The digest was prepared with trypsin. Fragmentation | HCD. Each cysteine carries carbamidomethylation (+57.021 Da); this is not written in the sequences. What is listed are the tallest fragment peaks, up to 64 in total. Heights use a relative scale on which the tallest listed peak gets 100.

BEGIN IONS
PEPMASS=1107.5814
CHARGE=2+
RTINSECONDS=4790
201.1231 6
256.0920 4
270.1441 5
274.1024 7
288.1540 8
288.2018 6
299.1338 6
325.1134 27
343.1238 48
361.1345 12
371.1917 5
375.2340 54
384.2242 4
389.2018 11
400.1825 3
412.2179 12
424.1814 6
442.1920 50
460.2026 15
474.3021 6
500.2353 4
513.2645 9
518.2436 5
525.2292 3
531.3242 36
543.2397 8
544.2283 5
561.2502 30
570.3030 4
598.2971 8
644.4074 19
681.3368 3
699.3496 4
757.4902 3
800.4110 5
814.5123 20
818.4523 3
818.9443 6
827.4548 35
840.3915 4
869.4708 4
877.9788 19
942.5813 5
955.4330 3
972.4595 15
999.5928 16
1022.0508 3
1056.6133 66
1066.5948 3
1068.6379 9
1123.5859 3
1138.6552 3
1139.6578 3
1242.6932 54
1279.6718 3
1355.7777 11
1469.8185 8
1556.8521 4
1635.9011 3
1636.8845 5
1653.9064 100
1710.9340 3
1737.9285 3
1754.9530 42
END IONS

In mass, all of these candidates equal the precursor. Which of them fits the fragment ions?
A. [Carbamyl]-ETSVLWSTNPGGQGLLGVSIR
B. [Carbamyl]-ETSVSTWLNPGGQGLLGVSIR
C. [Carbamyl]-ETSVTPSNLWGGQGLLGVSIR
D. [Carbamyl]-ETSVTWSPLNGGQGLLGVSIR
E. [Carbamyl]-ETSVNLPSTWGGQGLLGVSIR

Best fit: C

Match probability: 99%
Fragment annotation: 201.12 [int. VT], 256.09 [b2-H2O], 270.14 [int. TSV-H2O], 274.10 [b2], 288.15 [int. TSV], 288.20 [y2], 299.13 [int. PSN], 343.12 [b3-H2O], 361.13 [b3], 375.23 [y3], 389.20 [int. TSVT], 400.18 [int. TPSN], 412.22 [int. PSNL], 442.19 [b4-H2O], 460.20 [b4], 474.30 [y4], 531.32 [y5], 543.24 [b5-H2O], 561.25 [b5], 598.30 [int. PSNLW], 644.41 [y6], 757.49 [y7], 814.51 [y8], 818.45 [y16-H2O 2+], 818.94 [y16-NH3 2+], 827.45 [y16 2+], 869.47 [y17-NH3 2+], 877.98 [y17 2+], 955.43 [b9-NH3], 972.46 [b9], 999.59 [y10], 1056.61 [y11], 1242.69 [y12], 1355.78 [y13], 1469.82 [y14], 1556.85 [y15], 1635.90 [y16-H2O], 1636.88 [y16-NH3], 1653.91 [y16], 1737.93 [y17-NH3], 1754.95 [y17]